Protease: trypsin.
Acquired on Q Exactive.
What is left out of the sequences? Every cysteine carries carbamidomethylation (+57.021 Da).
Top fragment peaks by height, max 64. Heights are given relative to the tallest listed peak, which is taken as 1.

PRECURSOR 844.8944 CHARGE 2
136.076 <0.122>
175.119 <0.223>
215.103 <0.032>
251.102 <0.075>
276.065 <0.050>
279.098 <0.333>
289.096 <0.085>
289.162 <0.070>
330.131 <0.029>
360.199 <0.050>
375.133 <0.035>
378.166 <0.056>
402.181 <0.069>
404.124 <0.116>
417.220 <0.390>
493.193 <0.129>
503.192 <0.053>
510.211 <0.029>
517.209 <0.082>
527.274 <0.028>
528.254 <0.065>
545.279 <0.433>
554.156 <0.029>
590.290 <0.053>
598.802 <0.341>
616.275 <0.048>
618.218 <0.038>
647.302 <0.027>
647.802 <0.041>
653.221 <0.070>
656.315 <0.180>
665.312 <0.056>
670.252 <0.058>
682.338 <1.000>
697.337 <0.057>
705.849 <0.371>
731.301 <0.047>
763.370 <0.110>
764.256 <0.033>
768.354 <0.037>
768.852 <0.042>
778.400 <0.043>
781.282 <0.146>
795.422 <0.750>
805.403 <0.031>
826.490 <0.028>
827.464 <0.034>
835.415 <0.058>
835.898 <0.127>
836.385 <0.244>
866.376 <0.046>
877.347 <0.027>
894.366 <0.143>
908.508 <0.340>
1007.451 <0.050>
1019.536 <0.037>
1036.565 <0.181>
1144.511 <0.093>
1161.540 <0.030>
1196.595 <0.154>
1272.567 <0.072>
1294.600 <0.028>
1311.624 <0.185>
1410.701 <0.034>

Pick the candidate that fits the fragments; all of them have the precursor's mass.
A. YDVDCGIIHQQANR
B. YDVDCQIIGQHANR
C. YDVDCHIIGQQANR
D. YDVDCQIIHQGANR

D, sequence YDVDCQIIHQGANR.

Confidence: very high
Assignments:
136.076	imm. Y
175.119	y1+
215.103	internal-DV
251.102	a2+
276.065	internal-DC
279.098	b2+
289.096	internal-CQ
289.162	y2+
330.131	internal-DVD
360.199	y3+
375.133	internal-VDC
378.166	b3+
402.181	internal-CQI
404.124	internal-DCQ
417.220	y4+
493.193	b4+
503.192	internal-VDCQ
517.209	internal-DCQI
528.254	y5-NH3+
545.279	y5+
590.290	y10-NH3++
598.802	y10++
647.802	y11-NH3++
653.221	b5+
656.315	y11++
682.338	y6+
697.337	y12-NH3++
705.849	y12++
763.370	y13++
764.256	b6-NH3+
778.400	y7-NH3+
781.282	b6+
795.422	y7+
836.385	precursor-NH3++
866.376	a7+
877.347	b7-NH3+
894.366	b7+
908.508	y8+
1007.451	b8+
1019.536	y9-NH3+
1036.565	y9+
1144.511	b9+
1196.595	y10+
1272.567	b10+
1294.600	y11-NH3+
1311.624	y11+
1410.701	y12+